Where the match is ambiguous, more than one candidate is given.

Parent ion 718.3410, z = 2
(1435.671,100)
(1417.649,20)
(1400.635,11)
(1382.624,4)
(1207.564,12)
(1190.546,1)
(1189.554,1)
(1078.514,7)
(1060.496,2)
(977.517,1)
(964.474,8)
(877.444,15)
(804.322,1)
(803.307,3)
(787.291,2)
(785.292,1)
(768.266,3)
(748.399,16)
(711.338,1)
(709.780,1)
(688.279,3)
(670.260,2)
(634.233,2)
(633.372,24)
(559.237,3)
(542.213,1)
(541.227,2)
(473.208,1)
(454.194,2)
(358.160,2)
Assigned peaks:
358.160 b3+
454.194 b4-H2O+
541.227 b5-H2O+
542.213 b5-NH3+
559.237 b5+
633.372 y4+
670.260 b6-H2O+
688.279 b6+
748.399 y5+
785.292 b7-H2O+
803.307 b7+
877.444 y6+
964.474 y7+
1060.496 y8-H2O+
1078.514 y8+
1189.554 y9-H2O+
1190.546 y9-NH3+
1207.564 y9+
1435.671 precursor+
Best match: EVENSEDPK[hydroxyisobutyryl]FR
Match confidence: 90%
Chemical formula: C61H94N16O24; Calculated monoisotopic mass: 1434.6627 Da; Matched intensity: 81%; Backbone bonds with an ion: 6 of 10; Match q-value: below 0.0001; Organism: Mus musculus; Stretches of unproven order: E1-V2, P8-R11

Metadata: The sample was obtained from Mus musculus. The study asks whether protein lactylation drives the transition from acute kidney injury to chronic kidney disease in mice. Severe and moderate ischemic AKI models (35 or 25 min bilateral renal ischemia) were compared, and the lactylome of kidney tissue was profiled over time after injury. Sample details: material: kidney. Digestion enzyme: trypsin. MS/MS acquired on timsTOF Pro. Peaks come from MaxQuant's processed lists, in which most multiply charged fragments are given as 1+.